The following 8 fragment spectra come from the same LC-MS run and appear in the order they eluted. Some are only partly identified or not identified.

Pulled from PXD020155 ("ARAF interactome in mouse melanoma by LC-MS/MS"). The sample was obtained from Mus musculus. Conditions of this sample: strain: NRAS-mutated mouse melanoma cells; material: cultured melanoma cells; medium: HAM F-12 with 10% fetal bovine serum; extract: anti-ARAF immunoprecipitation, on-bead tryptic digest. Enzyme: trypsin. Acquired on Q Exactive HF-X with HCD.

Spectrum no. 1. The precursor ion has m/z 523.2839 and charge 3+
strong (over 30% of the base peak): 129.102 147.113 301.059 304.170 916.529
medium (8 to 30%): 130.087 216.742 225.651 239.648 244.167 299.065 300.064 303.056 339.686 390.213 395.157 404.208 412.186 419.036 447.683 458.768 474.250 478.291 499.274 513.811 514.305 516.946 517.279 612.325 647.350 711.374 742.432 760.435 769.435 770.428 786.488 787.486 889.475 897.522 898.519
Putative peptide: IRAHEAELERTNK selected as M+1
Reliability: 99%
Other contenders: none in contention
Bonds covered: 6 of 12
Protein: Rho GTPase-activating protein 10 (Arhgap10, Q6Y5D8)
Order taken from the database: I1-H4, E9-N12
Annotation:
- 129.102: y1-H2O
- 130.087: y1-NH3
- 147.113: y1
- 239.648: b4 2+
- 304.170: b5 2+
- 339.686: b6 2+
- 404.208: b7 2+
- 478.291: b4
- 516.946: prec-H2O 3+
- 517.279: prec-NH3 3+
- 647.350: y5
- 742.432: y6-H2O
- 760.435: y6
- 889.475: y7

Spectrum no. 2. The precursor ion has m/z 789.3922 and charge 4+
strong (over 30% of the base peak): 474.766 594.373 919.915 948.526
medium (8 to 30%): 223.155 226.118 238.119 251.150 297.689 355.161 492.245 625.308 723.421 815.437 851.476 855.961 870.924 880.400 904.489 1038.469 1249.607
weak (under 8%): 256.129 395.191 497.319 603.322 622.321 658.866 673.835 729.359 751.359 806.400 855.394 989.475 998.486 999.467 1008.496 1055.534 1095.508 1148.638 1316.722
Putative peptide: HLEELEEKS(+79.97)ATPPPAEPASLPQEPPKPR
Reliability: 60%
Other contenders: HLEELEEKSAT(+79.97)PPPAEPASLPQEPPKPR, 35%
The fragments leave the site open.
Protein: Ras GTPase-activating protein-binding protein 2 (G3bp2, Q3U931)
Annotation (top candidate):
- 223.155: a2
- 226.118: int. PQ
- 238.119: int. PAS-H2O
- 251.150: b2
- 256.129: int. PAS
- 297.689: y5 2+
- 355.161: int. PQE
- 395.191: int. PPAE
- 474.766: y8 2+
- 492.245: int. PPPAE
- 497.319: y4
- 594.373: y5
- 603.322: y17 3+
- 622.321: b5
- 625.308: b11-H3PO4 2+
- 658.866: y12 2+
- 673.835: b12-H3PO4 2+
- 723.421: y6
- 751.359: b6
- 806.400: b15-H3PO4 2+
- 851.476: y7
- 855.394: b15 2+
- 855.961: y16 2+
- 870.924: b16-H3PO4 2+
- 880.400: b7
- 904.489: y17 2+
- 919.915: b16 2+
- 948.526: y8
- 998.486: b19-H3PO4 2+
- 1008.496: b8
- 1038.469: b19-H2O 2+
- 1095.508: b20-NH3 2+
- 1148.638: y10
- 1249.607: b11-H3PO4
- 1316.722: y12

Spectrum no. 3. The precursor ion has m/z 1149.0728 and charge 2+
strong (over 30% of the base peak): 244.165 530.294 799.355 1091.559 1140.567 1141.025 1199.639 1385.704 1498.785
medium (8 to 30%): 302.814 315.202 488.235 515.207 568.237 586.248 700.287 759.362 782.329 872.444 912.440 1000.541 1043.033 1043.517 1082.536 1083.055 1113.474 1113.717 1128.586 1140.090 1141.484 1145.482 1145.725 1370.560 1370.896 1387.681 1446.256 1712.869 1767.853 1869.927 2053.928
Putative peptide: DPSQSANVLGEAQKLNDSQAPK
Reliability: 99%
Other contenders: none in contention
Bonds covered: 15 of 21
Protein: Immunoglobulin G-binding protein A (spa, P38507)
Termini: one end was not made by the enzyme
Order taken from the database: S3-S5, G10-E11, N16-D17, S18-Q19, P21-K22
Annotation:
- 244.165: y2
- 315.202: y3
- 515.207: b5
- 530.294: y5
- 568.237: b6-H2O
- 586.248: b6
- 700.287: b7
- 759.362: y7
- 782.329: b8-NH3
- 799.355: b8
- 872.444: y8
- 912.440: b9
- 1000.541: y9
- 1043.033: y20 2+
- 1083.055: y21-NH3 2+
- 1091.559: y21 2+
- 1128.586: y10
- 1140.567: prec-NH3 2+
- 1199.639: y11
- 1385.704: y13
- 1498.785: y14
- 1767.853: b17

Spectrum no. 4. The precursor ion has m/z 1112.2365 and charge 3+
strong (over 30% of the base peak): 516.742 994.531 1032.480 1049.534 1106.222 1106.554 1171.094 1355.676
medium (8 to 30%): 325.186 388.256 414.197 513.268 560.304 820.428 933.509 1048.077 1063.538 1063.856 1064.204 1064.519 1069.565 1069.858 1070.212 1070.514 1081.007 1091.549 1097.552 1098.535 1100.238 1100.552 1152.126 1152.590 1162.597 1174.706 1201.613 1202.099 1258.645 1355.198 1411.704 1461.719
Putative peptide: TSPQVLGHILKPGTTESGALSLDPSHIGDLQK + a calcium ion in place of two protons (+37.947 Da) (site open)
Reliability: 40%
Other contenders: none in contention
Annotation:
- 325.186: int. PQV
- 388.256: y3
- 414.197: b4
- 513.268: b5
- 560.304: y5
- 820.428: b8
- 933.509: b9
- 994.531: y9
- 1032.480: y20 2+
- 1081.007: y21 2+
- 1106.222: prec-H2O 3+
- 1106.554: prec-NH3 3+
- 1162.597: b23-NH3 2+
- 1171.094: b23 2+
- 1174.706: b11
- 1201.613: y23 2+
- 1355.198: y26 2+
- 1411.704: y27 2+

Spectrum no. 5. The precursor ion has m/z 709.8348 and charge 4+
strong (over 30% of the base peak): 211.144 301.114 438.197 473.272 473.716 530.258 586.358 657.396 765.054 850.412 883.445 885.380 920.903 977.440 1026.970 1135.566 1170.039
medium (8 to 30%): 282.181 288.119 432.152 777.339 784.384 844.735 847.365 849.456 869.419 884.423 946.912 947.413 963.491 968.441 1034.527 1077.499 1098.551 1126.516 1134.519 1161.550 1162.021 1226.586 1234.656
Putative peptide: SAEPLANTVLASETEEEGNAQALGPTAK with a calcium ion in place of two protons (+37.947 Da) (unlocalised)
Reliability: 40%
Other contenders: none in contention
Annotation:
- 211.144: int. PL
- 282.181: int. PLA
- 288.119: b3
- 301.114: int. EGN
- 473.272: y5
- 586.358: y6
- 657.396: y7
- 777.339: y15 2+
- 784.384: b8
- 883.445: b9
- 885.380: y17 2+
- 920.903: y18 2+
- 968.441: y19-H2O 2+
- 977.440: y19 2+
- 1026.970: y20 2+
- 1077.499: y21 2+
- 1134.519: y22 2+
- 1170.039: y23 2+
- 1226.586: y24 2+

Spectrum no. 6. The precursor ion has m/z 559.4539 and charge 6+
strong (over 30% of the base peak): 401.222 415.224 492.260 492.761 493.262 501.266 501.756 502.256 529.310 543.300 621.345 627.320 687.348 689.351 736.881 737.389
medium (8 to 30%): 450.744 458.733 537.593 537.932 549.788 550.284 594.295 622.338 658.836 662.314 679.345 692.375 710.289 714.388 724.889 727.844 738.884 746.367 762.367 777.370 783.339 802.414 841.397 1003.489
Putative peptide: none found

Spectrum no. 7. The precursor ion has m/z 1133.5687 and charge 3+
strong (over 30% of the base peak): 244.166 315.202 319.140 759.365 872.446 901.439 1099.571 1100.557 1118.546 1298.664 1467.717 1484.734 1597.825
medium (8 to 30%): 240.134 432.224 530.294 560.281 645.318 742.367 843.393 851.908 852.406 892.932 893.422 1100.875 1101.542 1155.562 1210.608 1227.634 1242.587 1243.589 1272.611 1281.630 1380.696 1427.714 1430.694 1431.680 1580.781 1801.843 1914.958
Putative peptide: NGFIQSLKDDPSQSANVLGEAQKLNDWQAPK
Reliability: 75%
Other contenders: none in contention
Annotation:
- 244.166: y2
- 315.202: y3
- 319.140: b3
- 432.224: b4
- 560.281: b5
- 759.365: b14 2+
- 843.393: b16-NH3 2+
- 851.908: b16 2+
- 852.406: b16 2+ iso1
- 892.932: b17-NH3 2+
- 901.439: b17 2+
- 1099.571: y9
- 1100.557: b10-H2O
- 1118.546: b10
- 1210.608: y10-NH3
- 1227.634: y10
- 1298.664: y11
- 1427.714: y12
- 1430.694: b13
- 1467.717: y13-NH3
- 1484.734: y13
- 1580.781: y14-NH3
- 1597.825: y14
- 1801.843: b17
- 1914.958: b18

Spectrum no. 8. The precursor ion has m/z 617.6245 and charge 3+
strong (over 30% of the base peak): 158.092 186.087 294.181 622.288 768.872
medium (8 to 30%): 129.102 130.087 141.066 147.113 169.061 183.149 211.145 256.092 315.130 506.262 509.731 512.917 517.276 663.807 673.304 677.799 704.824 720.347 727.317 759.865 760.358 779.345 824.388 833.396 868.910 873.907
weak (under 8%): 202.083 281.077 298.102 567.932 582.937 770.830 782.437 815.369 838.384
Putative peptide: NAEPLINLDVNNPDFK and a calcium ion in place of two protons (+37.947 Da), position not fixed by the fragments
Reliability: 90%
Other contenders: none in contention
Protein: RNA transcription, translation and transport factor protein (RTRAF, Q9CQE8)
Annotation:
- 129.102: y1-H2O
- 130.087: y1-NH3
- 147.113: y1
- 158.092: a2
- 169.061: b2-NH3
- 183.149: int. PL-CO
- 186.087: b2
- 211.145: int. PL
- 294.181: y2
- 298.102: b3-NH3
- 315.130: b3
- 506.262: y4
- 512.917: y13 3+
- 663.807: y11 2+
- 720.347: y12 2+
- 759.865: y13-H2O 2+
- 760.358: y13-NH3 2+
- 768.872: y13 2+
- 824.388: y14-H2O 2+
- 833.396: y14 2+
- 868.910: y15 2+